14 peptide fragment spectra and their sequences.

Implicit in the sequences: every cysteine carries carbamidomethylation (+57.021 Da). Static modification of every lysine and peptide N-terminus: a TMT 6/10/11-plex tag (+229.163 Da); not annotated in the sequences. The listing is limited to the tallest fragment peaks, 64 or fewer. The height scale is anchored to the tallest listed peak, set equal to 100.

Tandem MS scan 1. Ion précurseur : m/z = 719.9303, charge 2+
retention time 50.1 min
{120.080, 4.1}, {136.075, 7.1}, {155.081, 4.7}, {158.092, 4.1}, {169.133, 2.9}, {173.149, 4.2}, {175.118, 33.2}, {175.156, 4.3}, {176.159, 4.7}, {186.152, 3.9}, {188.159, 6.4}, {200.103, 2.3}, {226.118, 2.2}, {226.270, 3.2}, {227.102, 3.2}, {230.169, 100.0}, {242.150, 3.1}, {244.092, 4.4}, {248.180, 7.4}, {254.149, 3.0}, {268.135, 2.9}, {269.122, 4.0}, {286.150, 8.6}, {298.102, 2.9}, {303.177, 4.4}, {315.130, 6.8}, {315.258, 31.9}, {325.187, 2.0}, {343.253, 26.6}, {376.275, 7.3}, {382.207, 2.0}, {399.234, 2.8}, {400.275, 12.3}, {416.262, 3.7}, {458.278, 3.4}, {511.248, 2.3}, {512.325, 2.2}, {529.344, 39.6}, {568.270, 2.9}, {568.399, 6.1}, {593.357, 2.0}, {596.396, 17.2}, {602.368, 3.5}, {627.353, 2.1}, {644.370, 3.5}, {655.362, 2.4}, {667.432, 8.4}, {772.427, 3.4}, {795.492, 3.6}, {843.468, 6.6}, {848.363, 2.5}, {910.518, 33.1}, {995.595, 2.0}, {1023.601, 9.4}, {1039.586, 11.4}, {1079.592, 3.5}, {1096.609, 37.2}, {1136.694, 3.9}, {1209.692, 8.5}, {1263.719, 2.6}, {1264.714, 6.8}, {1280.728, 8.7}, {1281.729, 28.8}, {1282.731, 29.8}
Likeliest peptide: IGPVAQDLLQR (99%)
Monoisotopic mass: 1437.8507 Da; Error: -3.2 ppm; Matched intensity: 71%; Species: Homo sapiens
Peak labels: {"155.081": "GP internal", "158.092": "y1-NH3", "175.118": "y1", "200.103": "AQ internal", "230.169": "whole tag", "242.150": "LQ internal", "244.092": "QD internal", "254.149": "GPV internal", "286.150": "y2-NH3", "303.177": "y2", "315.130": "AQD internal", "315.258": "a1", "325.187": "GPVA internal", "343.253": "b1", "399.234": "y3-NH3", "400.275": "b2", "416.262": "y3", "511.248": "PVAQD internal", "529.344": "y4", "568.399": "a4", "596.396": "b4", "644.370": "y5", "667.432": "b5", "772.427": "y6", "795.492": "b6", "843.468": "y7", "910.518": "b7", "1023.601": "b8", "1039.586": "y9", "1079.592": "y10-NH3", "1096.609": "y10", "1136.694": "b9"}

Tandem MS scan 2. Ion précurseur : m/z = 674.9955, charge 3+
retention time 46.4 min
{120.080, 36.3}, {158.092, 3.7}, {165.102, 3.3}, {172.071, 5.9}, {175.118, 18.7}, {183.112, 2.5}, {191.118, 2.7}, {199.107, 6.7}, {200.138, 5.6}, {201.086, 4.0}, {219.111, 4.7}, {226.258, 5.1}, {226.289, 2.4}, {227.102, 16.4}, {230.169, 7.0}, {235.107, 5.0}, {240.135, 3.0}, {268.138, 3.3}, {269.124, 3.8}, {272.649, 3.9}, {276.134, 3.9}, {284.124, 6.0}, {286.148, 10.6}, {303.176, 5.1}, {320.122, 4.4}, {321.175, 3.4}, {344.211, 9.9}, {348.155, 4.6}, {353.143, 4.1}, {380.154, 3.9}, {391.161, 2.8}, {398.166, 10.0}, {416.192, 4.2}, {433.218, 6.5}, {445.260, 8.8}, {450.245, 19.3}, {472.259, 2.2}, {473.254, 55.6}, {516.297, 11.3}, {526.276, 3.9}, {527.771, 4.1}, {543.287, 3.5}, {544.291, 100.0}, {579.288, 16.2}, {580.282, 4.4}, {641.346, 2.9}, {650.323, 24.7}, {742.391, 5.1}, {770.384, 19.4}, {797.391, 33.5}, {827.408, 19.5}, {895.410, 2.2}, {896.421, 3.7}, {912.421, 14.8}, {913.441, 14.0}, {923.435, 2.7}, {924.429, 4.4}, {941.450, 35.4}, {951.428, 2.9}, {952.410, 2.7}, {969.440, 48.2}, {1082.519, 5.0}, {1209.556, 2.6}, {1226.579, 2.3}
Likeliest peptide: NEAPEGNLGDFAEFQR (99%)
Monoisotopic mass: 2021.9646 Da; Error: +0.0 ppm; Matched intensity: 87%; Species: Homo sapiens
Peak labels: {"120.080": "imm F", "158.092": "y1-NH3", "172.071": "GN internal", "175.118": "y1", "191.118": "FA-CO internal", "199.107": "PE-CO internal", "201.086": "EA internal", "219.111": "FA internal", "227.102": "PE internal", "230.169": "whole tag", "276.134": "FQ internal", "284.124": "PEG internal", "286.148": "y2-NH3", "303.176": "y2", "320.122": "GDF internal", "344.211": "b1", "348.155": "FAE internal", "391.161": "GDFA internal", "398.166": "PEGN internal", "433.218": "y3-NH3", "445.260": "a2", "450.245": "y3", "473.254": "b2", "516.297": "a3", "526.276": "b3-H2O", "544.291": "b3", "579.288": "y4", "641.346": "b4", "650.323": "y5", "742.391": "a5", "770.384": "b5", "797.391": "y6", "827.408": "b6", "912.421": "y7", "923.435": "b7-H2O", "924.429": "b7-NH3", "941.450": "b7", "951.428": "y8-H2O", "952.410": "y8-NH3", "969.440": "y8", "1082.519": "y9", "1209.556": "b10-NH3", "1226.579": "b10"}

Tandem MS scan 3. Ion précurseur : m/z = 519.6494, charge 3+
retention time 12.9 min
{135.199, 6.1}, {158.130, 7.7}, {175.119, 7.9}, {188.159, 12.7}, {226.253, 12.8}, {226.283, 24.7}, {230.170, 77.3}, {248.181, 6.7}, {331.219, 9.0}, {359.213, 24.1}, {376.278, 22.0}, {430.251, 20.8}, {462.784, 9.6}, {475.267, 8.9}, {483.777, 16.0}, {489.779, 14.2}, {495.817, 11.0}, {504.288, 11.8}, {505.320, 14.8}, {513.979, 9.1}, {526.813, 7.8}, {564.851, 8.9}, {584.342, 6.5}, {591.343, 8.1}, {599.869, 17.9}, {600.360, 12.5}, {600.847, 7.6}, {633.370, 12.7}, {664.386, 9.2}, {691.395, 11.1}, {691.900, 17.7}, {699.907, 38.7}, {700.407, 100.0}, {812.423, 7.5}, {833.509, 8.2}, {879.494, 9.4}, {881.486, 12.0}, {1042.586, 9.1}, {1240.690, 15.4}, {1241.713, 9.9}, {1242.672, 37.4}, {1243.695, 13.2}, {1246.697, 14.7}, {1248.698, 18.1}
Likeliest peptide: EAHKQEK (99%)
Monoisotopic mass: 1555.9291 Da; Error: -1.7 ppm; Matched intensity: 33%; Species: Homo sapiens
Peak labels: {"230.170": "whole tag", "331.219": "a1", "359.213": "b1", "376.278": "y1", "430.251": "b2", "462.784": "b4++", "495.817": "y4++", "505.320": "y2", "513.979": "p-NH3+++", "526.813": "b5++", "591.343": "b6++", "599.869": "y6++", "633.370": "y3"}

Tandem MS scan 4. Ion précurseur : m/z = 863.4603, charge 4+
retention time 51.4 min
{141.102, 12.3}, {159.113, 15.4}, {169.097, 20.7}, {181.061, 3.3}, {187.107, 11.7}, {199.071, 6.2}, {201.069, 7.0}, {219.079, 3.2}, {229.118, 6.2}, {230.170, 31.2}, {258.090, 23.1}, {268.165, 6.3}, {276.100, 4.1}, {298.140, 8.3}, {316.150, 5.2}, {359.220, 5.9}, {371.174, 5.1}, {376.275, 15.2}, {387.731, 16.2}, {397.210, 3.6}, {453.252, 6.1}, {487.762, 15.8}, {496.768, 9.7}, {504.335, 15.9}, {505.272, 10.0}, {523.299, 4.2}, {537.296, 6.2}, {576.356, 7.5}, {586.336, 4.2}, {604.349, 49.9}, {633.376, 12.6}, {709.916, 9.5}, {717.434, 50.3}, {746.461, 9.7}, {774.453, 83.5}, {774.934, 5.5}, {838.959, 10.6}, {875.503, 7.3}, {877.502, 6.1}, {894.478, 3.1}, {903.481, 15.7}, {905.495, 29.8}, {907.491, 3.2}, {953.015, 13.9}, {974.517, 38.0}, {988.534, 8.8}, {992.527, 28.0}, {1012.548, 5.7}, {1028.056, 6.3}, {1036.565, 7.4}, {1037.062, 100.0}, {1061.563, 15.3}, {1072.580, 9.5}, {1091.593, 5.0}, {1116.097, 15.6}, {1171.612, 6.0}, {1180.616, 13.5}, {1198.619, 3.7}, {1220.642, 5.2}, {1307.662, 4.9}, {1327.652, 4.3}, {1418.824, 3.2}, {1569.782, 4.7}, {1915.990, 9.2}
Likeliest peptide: TSSVLGMSVESAPAVEEEKGEELEQK (99%)
Monoisotopic mass: 3449.8056 Da; Error: +1.9 ppm; Matched intensity: 85%; Species: Homo sapiens
Peak labels: {"141.102": "AP-CO internal", "159.113": "SV-CO internal", "169.097": "AP internal", "187.107": "SV internal", "201.069": "MS-H2O internal", "219.079": "MS internal", "229.118": "VE internal", "230.170": "whole tag", "258.090": "GMS-H2O internal", "268.165": "PAV internal", "276.100": "GMS internal", "298.140": "SVE-H2O internal", "316.150": "SVE internal", "376.275": "y1", "397.210": "PAVE internal", "504.335": "y2", "576.356": "a4", "586.336": "b4-H2O", "604.349": "b4", "633.376": "y3", "709.916": "y8++", "717.434": "b5", "746.461": "y4", "774.453": "b6", "838.959": "y10++", "875.503": "y5", "877.502": "a7", "894.478": "y11-H2O++", "903.481": "y11++", "905.495": "b7", "953.015": "y12++", "974.517": "b8-H2O", "988.534": "y13++", "992.527": "b8", "1028.056": "y14-H2O++", "1037.062": "y14++", "1061.563": "y7", "1072.580": "y15++", "1091.593": "b9", "1116.097": "y16++", "1171.612": "y17-H2O++", "1180.616": "y17++", "1220.642": "b10", "1307.662": "b11", "1418.824": "y8"}

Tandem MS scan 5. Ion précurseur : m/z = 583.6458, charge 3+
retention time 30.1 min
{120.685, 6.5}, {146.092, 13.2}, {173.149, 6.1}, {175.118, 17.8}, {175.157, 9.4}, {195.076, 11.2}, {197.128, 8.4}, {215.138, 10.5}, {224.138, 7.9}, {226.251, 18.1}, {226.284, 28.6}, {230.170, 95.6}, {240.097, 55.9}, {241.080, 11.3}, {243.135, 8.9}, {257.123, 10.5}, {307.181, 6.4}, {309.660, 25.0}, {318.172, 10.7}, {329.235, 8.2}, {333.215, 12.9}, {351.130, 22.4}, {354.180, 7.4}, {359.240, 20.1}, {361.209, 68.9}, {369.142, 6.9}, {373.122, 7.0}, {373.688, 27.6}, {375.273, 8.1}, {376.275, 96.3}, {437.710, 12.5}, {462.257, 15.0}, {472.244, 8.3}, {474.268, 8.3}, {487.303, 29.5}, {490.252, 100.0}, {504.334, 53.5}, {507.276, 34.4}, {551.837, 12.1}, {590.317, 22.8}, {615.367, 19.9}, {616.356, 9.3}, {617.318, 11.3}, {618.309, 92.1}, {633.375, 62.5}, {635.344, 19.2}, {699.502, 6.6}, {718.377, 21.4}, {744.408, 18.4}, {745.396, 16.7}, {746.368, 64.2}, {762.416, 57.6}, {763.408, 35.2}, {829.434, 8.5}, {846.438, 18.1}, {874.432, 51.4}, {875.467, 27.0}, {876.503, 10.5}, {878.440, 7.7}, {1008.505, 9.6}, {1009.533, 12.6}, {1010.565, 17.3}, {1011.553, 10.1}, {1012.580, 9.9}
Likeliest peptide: MEQQQLEEQK (99%)
Monoisotopic mass: 1747.9180 Da; Error: -1.4 ppm; Matched intensity: 60%; Species: Homo sapiens
Peak labels: {"215.138": "LE-CO internal", "230.170": "whole tag", "243.135": "LE internal", "257.123": "QQ internal", "333.215": "a1", "361.209": "b1", "376.275": "y1", "462.257": "a2", "472.244": "b2-H2O", "487.303": "y2-NH3", "490.252": "b2", "504.334": "y2", "590.317": "a3", "615.367": "y3-H2O", "618.309": "b3", "633.375": "y3", "718.377": "a4", "744.408": "y4-H2O", "745.396": "y4-NH3", "746.368": "b4", "762.416": "y4", "874.432": "b5"}

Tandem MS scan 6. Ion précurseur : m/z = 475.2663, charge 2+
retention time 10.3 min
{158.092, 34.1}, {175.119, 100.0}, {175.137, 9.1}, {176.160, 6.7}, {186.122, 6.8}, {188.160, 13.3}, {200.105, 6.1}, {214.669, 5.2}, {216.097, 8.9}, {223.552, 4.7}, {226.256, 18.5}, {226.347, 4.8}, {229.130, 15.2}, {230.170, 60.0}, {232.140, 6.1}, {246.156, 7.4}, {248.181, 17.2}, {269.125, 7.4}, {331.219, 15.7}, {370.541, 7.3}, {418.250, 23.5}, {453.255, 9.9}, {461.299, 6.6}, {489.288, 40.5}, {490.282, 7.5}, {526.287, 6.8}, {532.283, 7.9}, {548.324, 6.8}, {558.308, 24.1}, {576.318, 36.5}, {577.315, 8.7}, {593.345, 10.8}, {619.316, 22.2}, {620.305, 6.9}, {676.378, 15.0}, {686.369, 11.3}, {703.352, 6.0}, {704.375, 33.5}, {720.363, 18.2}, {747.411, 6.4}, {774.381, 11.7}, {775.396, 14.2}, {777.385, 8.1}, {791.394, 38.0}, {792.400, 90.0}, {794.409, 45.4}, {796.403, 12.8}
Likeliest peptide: TSASQAR (99%)
Monoisotopic mass: 948.5191 Da; Error: -1.2 ppm; Matched intensity: 53%; Species: Homo sapiens
Peak labels: {"158.092": "y1-NH3", "175.119": "y1", "200.105": "QA internal", "216.097": "SQ internal", "229.130": "y2-NH3", "230.170": "whole tag", "246.156": "y2", "331.219": "b1", "418.250": "b2", "489.288": "b3", "532.283": "y5", "548.324": "a4", "558.308": "b4-H2O", "576.318": "b4", "619.316": "y6", "676.378": "a5", "686.369": "b5-H2O", "704.375": "b5"}

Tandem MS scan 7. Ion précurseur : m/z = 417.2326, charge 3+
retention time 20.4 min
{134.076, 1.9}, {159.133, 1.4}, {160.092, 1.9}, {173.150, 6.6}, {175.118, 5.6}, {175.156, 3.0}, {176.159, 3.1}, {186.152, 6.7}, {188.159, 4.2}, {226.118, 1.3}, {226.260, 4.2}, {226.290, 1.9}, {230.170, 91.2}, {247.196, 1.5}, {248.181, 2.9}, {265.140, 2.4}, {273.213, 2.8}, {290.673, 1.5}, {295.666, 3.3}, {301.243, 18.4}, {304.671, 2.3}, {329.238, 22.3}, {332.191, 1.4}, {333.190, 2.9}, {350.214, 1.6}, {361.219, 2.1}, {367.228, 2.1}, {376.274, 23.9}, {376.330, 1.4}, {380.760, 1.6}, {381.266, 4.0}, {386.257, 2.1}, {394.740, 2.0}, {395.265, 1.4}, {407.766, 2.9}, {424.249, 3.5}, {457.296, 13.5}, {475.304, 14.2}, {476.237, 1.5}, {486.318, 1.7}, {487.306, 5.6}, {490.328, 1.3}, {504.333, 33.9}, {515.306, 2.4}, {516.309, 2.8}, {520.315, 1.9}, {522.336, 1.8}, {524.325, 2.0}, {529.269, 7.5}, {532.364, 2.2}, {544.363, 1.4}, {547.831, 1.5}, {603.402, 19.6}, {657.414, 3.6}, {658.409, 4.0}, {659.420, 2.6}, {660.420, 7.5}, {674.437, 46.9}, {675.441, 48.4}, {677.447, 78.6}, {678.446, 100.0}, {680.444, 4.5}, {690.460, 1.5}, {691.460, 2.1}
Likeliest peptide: HGPSLPQER (90%)
Monoisotopic mass: 1248.6778 Da; Error: -1.4 ppm; Matched intensity: 18%; Species: Homo sapiens
Peak labels: {"175.118": "y1", "230.170": "whole tag", "265.140": "y4++", "295.666": "b4-H2O++", "304.671": "b4++", "361.219": "b5++", "367.228": "b1", "424.249": "b2", "529.269": "y4"}

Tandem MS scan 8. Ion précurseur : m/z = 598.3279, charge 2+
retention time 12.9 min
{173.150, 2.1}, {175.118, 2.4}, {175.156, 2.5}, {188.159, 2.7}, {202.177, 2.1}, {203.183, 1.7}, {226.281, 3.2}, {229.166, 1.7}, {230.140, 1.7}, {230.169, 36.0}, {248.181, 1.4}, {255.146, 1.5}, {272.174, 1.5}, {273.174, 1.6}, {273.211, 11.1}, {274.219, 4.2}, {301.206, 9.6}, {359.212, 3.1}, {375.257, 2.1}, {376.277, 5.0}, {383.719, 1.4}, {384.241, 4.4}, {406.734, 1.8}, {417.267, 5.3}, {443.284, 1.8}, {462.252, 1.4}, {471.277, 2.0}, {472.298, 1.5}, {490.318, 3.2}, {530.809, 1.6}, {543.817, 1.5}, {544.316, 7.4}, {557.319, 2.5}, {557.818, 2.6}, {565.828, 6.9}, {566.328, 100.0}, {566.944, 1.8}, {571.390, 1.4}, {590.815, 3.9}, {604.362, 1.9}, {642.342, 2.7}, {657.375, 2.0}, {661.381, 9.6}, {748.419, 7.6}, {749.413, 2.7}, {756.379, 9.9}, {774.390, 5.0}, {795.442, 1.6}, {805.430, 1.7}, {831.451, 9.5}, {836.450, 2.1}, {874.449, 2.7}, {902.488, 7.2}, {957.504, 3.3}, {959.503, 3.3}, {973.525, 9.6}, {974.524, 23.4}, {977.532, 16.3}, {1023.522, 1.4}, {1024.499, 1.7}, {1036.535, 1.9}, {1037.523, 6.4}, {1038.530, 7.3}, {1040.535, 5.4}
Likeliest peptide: AM(+15.99)SGNNK (90%)
Monoisotopic mass: 1194.6433 Da; Error: -1.7 ppm; Matched intensity: 54%; Species: Homo sapiens
Peak labels: {"230.169": "whole tag", "273.211": "a1", "301.206": "b1", "376.277": "y1", "384.241": "b2-CH4SO", "471.277": "b3-CH4SO", "490.318": "y2", "566.328": "p-CH4SO++", "604.362": "y3", "642.342": "b5-CH4SO", "661.381": "y4", "748.419": "y5", "756.379": "b6-CH4SO", "831.451": "y6-CH4SO"}

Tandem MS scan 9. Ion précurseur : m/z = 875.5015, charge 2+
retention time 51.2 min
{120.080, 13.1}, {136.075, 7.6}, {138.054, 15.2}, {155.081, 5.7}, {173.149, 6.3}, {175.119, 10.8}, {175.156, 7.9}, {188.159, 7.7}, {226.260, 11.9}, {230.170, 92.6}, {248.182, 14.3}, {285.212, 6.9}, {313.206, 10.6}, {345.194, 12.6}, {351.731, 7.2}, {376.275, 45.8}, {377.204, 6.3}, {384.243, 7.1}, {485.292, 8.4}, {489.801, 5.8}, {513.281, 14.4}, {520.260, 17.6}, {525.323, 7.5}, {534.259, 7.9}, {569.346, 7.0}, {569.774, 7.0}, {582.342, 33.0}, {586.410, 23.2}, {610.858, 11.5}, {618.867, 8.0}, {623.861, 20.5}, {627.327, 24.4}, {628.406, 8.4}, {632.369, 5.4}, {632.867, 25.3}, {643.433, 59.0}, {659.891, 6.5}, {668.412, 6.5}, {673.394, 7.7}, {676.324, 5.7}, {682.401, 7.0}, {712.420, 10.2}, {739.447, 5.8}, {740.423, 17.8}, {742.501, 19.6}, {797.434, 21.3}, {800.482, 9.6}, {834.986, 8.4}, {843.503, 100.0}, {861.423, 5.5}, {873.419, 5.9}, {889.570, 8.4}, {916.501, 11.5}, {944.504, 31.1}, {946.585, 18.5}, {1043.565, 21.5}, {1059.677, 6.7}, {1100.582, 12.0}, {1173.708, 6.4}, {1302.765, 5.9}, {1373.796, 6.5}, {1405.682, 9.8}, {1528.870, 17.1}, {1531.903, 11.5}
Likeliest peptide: M(+15.99)AENLGFVGPLK (99%)
Monoisotopic mass: 1748.9901 Da; Error: -0.9 ppm; Matched intensity: 53%; Species: Homo sapiens
Peak labels: {"120.080": "imm F", "230.170": "whole tag", "376.275": "y1", "377.204": "b1", "384.243": "b2-CH4SO", "586.410": "y3", "627.327": "b4-CH4SO", "643.433": "y4", "742.501": "y5", "797.434": "b6-CH4SO", "843.503": "p-CH4SO++", "861.423": "b6", "889.570": "y6", "944.504": "b7-CH4SO", "946.585": "y7", "1043.565": "b8-CH4SO", "1059.677": "y8", "1173.708": "y9", "1302.765": "y10", "1373.796": "y11"}

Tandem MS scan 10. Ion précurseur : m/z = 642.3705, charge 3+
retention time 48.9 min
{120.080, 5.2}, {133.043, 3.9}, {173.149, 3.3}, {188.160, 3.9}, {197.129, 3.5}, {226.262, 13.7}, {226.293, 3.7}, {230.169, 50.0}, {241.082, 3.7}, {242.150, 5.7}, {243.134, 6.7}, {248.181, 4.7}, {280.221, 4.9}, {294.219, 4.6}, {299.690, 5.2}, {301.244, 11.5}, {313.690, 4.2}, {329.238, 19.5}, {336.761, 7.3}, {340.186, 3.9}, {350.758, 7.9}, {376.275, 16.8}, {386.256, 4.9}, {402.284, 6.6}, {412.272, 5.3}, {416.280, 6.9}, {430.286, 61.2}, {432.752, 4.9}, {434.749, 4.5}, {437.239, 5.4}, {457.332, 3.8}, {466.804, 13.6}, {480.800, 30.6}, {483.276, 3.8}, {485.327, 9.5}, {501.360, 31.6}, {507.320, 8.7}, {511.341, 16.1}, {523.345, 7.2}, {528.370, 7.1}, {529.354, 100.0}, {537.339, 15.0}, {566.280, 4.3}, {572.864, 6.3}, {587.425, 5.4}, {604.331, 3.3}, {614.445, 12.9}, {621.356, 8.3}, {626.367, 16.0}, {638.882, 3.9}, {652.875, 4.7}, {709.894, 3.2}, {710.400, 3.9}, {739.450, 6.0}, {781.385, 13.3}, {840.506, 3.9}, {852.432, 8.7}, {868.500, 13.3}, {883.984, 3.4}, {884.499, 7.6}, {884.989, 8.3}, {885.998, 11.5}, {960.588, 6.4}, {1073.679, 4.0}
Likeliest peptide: KLMELACNMK (99%)
Monoisotopic mass: 1924.0917 Da; Error: -1.0 ppm; Matched intensity: 30%; Species: Homo sapiens
Peak labels: {"133.043": "imm C(cam)", "230.169": "whole tag", "294.219": "b1++", "350.758": "b2++", "376.275": "y1", "416.280": "b3++", "480.800": "b4++", "507.320": "y2", "537.339": "b5++", "572.864": "b6++", "587.425": "b1", "604.331": "y3-NH3", "621.356": "y3", "652.875": "b7++", "709.894": "b8++", "710.400": "b8++ M+1", "781.385": "y4", "852.432": "y5", "960.588": "b4", "1073.679": "b5"}

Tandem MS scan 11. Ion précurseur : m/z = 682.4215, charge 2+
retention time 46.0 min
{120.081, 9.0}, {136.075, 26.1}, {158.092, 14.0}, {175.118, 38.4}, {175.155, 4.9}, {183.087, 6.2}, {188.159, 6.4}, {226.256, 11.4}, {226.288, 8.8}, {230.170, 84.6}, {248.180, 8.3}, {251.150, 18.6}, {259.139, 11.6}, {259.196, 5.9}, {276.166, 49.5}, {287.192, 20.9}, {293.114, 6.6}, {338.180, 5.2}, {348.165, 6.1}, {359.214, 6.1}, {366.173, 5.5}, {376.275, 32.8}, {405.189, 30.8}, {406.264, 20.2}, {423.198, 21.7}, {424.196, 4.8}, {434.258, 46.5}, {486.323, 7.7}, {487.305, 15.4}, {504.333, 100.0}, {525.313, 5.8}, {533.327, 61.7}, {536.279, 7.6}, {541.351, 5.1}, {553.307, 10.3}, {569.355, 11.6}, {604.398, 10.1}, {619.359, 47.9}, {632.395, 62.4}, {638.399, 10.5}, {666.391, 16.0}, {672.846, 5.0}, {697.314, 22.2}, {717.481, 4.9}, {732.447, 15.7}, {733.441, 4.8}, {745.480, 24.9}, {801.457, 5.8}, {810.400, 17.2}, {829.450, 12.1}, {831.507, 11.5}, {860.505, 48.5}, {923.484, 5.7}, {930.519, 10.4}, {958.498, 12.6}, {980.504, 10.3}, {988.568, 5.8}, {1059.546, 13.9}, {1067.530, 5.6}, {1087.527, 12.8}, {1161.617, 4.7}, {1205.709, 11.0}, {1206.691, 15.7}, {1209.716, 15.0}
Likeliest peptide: IEFLQQK (85%); alternatively something unlisted (15%)
Monoisotopic mass: 1362.8277 Da; Error: +0.6 ppm; Matched intensity: 39%; Species: Homo sapiens
Peak labels: {"120.081": "imm F", "230.170": "whole tag", "376.275": "y1", "486.323": "y2-H2O", "487.305": "y2-NH3", "504.333": "y2", "619.359": "b3", "632.395": "y3", "732.447": "b4", "745.480": "y4", "860.505": "b5", "988.568": "b6"}

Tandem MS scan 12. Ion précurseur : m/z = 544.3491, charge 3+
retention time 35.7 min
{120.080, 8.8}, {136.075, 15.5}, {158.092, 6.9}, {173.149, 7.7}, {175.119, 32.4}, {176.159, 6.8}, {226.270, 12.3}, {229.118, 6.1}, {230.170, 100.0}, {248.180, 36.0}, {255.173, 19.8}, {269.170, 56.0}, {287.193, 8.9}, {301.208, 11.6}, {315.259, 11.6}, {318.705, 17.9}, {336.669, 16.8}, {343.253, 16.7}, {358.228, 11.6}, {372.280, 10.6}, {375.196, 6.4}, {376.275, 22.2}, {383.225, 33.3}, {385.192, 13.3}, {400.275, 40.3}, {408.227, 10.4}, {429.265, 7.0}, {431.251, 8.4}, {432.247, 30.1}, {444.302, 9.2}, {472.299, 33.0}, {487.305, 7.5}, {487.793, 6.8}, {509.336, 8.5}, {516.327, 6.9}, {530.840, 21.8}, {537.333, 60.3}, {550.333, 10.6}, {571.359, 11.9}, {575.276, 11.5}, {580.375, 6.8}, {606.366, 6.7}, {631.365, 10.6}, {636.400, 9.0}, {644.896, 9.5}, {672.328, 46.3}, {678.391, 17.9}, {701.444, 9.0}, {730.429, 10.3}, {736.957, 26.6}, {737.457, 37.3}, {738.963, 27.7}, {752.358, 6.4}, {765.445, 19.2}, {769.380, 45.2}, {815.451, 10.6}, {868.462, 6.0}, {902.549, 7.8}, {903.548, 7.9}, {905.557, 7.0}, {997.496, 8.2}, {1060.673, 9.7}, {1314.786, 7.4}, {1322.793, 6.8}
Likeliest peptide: IEVPKTEK (90%)
Monoisotopic mass: 1630.0274 Da; Error: -1.2 ppm; Matched intensity: 24%; Species: Homo sapiens
Peak labels: {"230.170": "whole tag", "315.259": "a1", "343.253": "b1", "376.275": "y1", "444.302": "a2", "472.299": "b2", "487.305": "y2-H2O", "530.840": "y5++", "571.359": "b3", "580.375": "y6++", "606.366": "y3", "644.896": "y7++", "1060.673": "y5"}

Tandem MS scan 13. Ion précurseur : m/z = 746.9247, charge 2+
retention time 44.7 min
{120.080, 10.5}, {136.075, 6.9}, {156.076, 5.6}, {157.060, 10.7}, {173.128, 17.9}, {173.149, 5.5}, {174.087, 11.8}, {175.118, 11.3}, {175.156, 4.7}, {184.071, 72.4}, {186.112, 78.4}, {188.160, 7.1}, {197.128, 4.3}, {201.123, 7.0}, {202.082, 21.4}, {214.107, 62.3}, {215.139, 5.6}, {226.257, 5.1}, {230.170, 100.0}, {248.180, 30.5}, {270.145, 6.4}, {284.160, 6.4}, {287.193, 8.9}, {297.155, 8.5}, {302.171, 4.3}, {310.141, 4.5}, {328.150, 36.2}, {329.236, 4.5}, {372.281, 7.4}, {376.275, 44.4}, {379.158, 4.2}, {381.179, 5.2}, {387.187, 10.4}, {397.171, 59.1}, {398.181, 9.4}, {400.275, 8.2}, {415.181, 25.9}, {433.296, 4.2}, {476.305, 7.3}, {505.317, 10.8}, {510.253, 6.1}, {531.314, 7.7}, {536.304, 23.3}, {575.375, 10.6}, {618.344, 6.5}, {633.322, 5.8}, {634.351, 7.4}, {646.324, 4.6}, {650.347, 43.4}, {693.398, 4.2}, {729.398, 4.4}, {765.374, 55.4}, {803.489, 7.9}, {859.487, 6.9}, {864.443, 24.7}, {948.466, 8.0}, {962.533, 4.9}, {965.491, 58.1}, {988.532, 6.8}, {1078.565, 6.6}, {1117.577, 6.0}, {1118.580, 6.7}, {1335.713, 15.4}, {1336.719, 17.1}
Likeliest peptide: GLMSQLEEK (90%)
Monoisotopic mass: 1491.8373 Da; Error: -1.6 ppm; Matched intensity: 20%; Species: Homo sapiens
Peak labels: {"230.170": "whole tag", "287.193": "b1", "372.281": "a2", "376.275": "y1", "400.275": "b2", "505.317": "y2", "531.314": "b3", "618.344": "b4", "859.487": "b6", "962.533": "y6", "988.532": "b7", "1117.577": "b8", "1118.580": "b8 M+1"}

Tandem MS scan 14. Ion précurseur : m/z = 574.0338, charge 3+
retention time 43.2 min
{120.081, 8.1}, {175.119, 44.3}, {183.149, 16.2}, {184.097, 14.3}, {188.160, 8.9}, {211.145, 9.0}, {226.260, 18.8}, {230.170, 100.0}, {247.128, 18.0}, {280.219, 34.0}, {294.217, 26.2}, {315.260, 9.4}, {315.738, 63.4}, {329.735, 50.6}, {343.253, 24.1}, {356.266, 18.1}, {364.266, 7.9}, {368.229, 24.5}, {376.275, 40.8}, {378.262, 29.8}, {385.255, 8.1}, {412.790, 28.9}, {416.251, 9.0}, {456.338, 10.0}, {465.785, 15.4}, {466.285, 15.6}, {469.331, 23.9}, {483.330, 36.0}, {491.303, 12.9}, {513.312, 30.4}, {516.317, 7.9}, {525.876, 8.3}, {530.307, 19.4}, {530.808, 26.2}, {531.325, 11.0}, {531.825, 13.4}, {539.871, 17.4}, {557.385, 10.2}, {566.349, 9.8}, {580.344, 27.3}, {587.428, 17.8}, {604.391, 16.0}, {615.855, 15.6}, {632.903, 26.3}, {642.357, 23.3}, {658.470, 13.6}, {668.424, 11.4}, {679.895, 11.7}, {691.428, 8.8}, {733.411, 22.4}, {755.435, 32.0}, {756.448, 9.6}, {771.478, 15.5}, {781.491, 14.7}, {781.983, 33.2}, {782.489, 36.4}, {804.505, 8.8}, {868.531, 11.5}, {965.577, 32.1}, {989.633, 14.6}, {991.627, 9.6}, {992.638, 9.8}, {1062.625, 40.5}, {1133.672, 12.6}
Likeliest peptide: KAPPLLEGAPLR (99%)
Monoisotopic mass: 1719.0813 Da; Error: -1.0 ppm; Matched intensity: 46%; Species: Homo sapiens
Peak labels: {"175.119": "y1", "230.170": "whole tag", "294.217": "b1++", "329.735": "b2++", "368.229": "y3-NH3", "378.262": "b3++", "385.255": "y3", "483.330": "b5++", "513.312": "y5", "531.825": "y10++", "539.871": "b6++", "587.428": "b1", "604.391": "b7++", "632.903": "b8++", "642.357": "y6", "658.470": "b2", "668.424": "b9++", "755.435": "y7", "868.531": "y8", "965.577": "y9", "1062.625": "y10", "1133.672": "y11"}

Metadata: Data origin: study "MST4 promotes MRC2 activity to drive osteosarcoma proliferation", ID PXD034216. This sample is of Homo sapiens origin. Experimental condition: strain: SaOS-2; material: osteosarcoma cells; tmt mix: MST4 overexpression and empty vector control, three replicates each. The sample was digested using trypsin. Acquisition: HCD on Orbitrap Fusion.